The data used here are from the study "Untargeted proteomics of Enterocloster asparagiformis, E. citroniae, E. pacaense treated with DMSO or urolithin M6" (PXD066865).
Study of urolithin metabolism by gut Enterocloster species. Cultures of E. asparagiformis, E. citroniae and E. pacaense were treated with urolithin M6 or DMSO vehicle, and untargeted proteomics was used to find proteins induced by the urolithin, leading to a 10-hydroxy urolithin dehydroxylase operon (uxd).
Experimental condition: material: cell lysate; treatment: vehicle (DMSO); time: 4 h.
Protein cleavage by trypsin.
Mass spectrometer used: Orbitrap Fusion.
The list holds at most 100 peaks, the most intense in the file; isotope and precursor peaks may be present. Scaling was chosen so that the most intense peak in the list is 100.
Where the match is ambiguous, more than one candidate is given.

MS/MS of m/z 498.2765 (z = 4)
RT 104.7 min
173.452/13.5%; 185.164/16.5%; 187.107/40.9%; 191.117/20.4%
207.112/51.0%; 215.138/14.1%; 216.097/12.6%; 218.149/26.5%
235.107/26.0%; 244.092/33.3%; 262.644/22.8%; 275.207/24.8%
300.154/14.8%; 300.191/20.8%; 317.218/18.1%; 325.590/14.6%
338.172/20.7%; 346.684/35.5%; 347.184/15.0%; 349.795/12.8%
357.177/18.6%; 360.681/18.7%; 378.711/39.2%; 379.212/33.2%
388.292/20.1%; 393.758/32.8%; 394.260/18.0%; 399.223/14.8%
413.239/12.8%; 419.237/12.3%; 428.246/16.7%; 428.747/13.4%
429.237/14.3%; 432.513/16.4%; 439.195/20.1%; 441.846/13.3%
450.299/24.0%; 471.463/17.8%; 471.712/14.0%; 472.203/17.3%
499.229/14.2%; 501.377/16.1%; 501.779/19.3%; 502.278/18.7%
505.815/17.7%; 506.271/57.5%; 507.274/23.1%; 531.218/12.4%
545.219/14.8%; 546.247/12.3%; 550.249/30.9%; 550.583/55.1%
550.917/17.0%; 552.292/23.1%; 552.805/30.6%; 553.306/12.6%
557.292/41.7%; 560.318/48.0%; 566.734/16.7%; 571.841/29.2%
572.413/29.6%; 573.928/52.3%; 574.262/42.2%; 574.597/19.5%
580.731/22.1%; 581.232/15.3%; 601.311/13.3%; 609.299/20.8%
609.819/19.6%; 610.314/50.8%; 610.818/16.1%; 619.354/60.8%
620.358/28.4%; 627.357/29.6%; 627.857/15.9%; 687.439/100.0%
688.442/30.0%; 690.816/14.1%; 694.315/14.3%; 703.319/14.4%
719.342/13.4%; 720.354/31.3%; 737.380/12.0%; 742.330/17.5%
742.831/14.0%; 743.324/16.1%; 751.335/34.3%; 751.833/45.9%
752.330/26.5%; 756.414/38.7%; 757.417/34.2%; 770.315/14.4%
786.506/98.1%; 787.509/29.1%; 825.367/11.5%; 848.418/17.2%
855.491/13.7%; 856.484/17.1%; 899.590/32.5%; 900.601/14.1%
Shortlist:
- LK(cm)EQYQNEIVDALIKK, moderate, 75%
Labelled peaks:
| m/z | ion |
|---|---|
| 275.207 | y2 |
| 300.154 | int. DAL |
| 300.191 | b2 |
| 357.177 | int. NEI |
| 360.681 | b5²⁺ |
| 388.292 | y3 |
| 393.758 | y7²⁺ |
| 394.260 | y7²⁺ isotope |
| 399.223 | int. IVDA |
| 413.239 | int. DALI |
| 429.237 | b3 |
| 450.299 | y8²⁺ |
| 501.377 | y4 |
| 505.815 | y9-H2O²⁺ |
| 546.247 | b8²⁺ |
| 557.292 | b4 |
| 571.841 | y10²⁺ |
| 572.413 | y5 |
| 627.357 | y11-NH3²⁺ |
| 627.857 | y11-NH3²⁺ isotope |
| 687.439 | y6 |
| 688.442 | y6 isotope |
| 720.354 | b5 |
| 786.506 | y7 |
| 787.509 | y7 isotope |
| 848.418 | b6 |
| 899.590 | y8 |
| 900.601 | y8 isotope |